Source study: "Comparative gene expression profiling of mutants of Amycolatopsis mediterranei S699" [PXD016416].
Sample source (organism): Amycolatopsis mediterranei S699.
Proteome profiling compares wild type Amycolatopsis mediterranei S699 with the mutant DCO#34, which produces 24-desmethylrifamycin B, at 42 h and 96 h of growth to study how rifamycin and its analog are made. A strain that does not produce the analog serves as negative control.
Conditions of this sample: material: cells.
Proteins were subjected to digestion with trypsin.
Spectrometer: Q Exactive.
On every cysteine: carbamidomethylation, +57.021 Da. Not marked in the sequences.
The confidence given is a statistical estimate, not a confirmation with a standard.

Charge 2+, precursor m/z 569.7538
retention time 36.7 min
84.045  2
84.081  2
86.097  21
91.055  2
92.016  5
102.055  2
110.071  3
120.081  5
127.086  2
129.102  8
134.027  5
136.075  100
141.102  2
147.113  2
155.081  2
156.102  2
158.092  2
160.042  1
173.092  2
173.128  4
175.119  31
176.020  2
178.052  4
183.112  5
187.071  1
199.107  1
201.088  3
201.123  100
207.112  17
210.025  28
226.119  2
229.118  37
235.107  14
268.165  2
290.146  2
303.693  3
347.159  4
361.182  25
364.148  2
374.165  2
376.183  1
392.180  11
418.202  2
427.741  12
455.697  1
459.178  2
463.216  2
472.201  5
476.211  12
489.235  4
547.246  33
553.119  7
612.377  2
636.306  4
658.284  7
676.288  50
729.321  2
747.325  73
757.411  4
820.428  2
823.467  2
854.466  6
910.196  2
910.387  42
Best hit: DLYAEADADR
Est. probability: 0.99
Next best: -
Modifications: none | Calculated monoisotopic mass: 1137.4938 Da | Precursor mass error: -0.7 ppm | Intensity explained: 80% | Bonds covered: 8 of 9 | From protein: Acetyl-coenzyme A synthetase (acsA, A0A9R0P7A7) | Taxon: Amycolatopsis mediterranei
Assignments: immonium E-H2O at 84.045, immonium L/I at 86.097, immonium E at 102.055, immonium Y at 136.075, y1-NH3 at 158.092, AE-CO internal at 173.092, y1 at 175.119, AD internal at 187.071, AE internal at 201.088, a2 at 201.123, YA-CO internal at 207.112, b2 at 229.118, YA internal at 235.107, y2 at 290.146, y3 at 361.182, YAE internal at 364.148, y7^2+ at 374.165, b3 at 392.180, y8^2+ at 455.697, y4-NH3 at 459.178, b4 at 463.216, y4 at 476.211, y5 at 547.246, y6-H2O at 658.284, y6 at 676.288, y7-H2O at 729.321, y7 at 747.325, y8 at 910.387